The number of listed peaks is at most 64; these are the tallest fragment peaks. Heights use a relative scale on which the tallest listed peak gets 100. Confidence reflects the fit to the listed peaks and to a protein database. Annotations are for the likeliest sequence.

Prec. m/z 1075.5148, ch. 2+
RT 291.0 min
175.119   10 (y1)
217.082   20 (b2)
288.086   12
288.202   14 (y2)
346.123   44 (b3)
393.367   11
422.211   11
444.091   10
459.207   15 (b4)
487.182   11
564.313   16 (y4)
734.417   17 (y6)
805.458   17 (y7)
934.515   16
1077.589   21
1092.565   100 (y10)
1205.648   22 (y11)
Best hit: TDELQDQDIGTEAGLFEIR
Posterior probability: 99%
PTMs: none
Elemental formula: C91H144N24O36
Calculated mass: 2149.0175 Da
Intensity explained: 75%
Bonds covered: 10 of 18
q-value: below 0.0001
Measured neutral mass: 2149.015 Da

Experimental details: This sample is of Trichoplax sp. H2 origin. Sample details: material: whole animals. Cleavage enzyme: trypsin. The peptide ions were fragmented by HCD; the mass spectrometer was Q Exactive.